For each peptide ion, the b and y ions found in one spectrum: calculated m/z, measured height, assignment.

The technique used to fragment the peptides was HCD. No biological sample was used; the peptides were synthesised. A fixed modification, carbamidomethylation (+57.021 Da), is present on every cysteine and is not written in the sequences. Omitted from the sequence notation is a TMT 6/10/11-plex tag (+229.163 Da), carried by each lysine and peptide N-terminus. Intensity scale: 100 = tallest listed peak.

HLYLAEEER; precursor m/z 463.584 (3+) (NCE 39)
175.12 26 y1, 184.12 7 b1++, 240.66 6 b2++, 304.16 28 y2, 322.19 5 b3++, 367.23 100 b1, 378.73 1 b4++, 433.20 11 y3, 480.31 56 b2, 562.25 11 y4,
633.28 27 y5, 643.38 14 b3, 746.37 13 y6, 909.43 2 y7

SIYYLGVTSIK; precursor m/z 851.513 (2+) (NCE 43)
317.20 100 b1, 376.28 56 y1, 430.29 69 b2, 489.36 14 y2, 576.39 17 y3, 593.35 65 b3, 677.44 17 y4, 756.41 32 b4, 776.51 4 y5, 833.53 12 y6,
869.50 11 b5, 926.52 17 b6, 946.61 5 y7, 1025.59 4 b7, 1109.68 2 y8, 1126.63 1 b8, 1272.74 1 y9

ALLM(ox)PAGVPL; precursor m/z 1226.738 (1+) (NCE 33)
229.15 15 y2, 301.21 25 b1, 414.29 57 b2, 527.38 100 b3, 553.33 8 y6, 674.41 74 b4, 771.46 2 b5, 842.50 10 b6, 899.52 32 b7, 998.59 33 b8

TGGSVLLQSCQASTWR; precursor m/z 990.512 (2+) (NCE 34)
175.12 61 y1, 331.22 51 b1, 361.20 17 y2, 388.24 21 b2, 462.25 11 y3, 532.29 57 b4, 549.28 16 y4, 620.32 17 y5, 631.36 87 b5, 744.45 100 b6,
748.37 10 y6, 857.53 64 b7, 908.40 18 y7, 985.59 53 b8, 995.44 42 y8, 1072.62 9 b9, 1123.49 42 y9, 1232.65 4 b10, 1236.58 29 y10, 1349.66 20 y11,
1360.71 9 b11, 1431.75 7 b12, 1448.73 9 y12, 1518.78 3 b13, 1535.76 4 y13, 1649.81 14 y15

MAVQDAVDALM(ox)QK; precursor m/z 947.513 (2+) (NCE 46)
361.21 92 b1, 376.28 30 y1, 432.25 100 b2, 504.33 20 y2, 531.32 42 b3, 659.37 17 b4, 774.40 63 b5, 845.44 19 b6, 944.51 7 b7, 1059.53 21 b8,
1130.57 5 b9, 1243.66 1 b10

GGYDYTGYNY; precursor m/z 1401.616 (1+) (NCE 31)
287.19 5 b1, 344.21 7 b2, 507.28 11 b3, 622.30 100 b4, 785.37 25 b5, 886.41 25 b6, 943.44 27 b7, 1106.50 18 b8, 1220.54 18 b9

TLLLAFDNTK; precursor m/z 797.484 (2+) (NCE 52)
331.22 100 b1, 376.28 13 y1, 444.30 62 b2, 477.32 5 y2, 557.39 30 b3, 591.37 4 y3, 670.47 7 b4, 706.39 1 y4, 741.51 2 b5

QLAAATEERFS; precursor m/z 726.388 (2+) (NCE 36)
253.12 20 y2, 358.23 100 b1, 409.22 36 y3, 471.31 51 b2, 538.26 68 y4, 542.35 66 b3, 600.33 76 b9++, 613.39 72 b4, 673.87 19 b10++, 684.42 59 b5,
785.47 27 b6, 839.39 16 y7, 910.43 22 y8, 914.51 33 b7, 981.46 41 y9, 1043.56 34 b8, 1094.55 45 y10

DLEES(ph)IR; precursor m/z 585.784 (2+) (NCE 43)
175.12 100 y1, 288.20 31 y2, 345.20 68 b1, 458.28 39 b2, 587.32 68 b3, 716.37 24 b4

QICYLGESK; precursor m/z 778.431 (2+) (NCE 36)
358.23 100 b1, 376.28 23 y1, 463.31 49 y2, 471.31 44 b2, 592.35 12 y3, 631.34 43 b3, 649.37 63 y4, 762.46 38 y5, 794.41 40 b4, 907.49 35 b5,
925.52 29 y6, 964.51 13 b6, 1085.55 47 y7, 1093.55 23 b7, 1180.59 9 b8, 1198.63 45 y8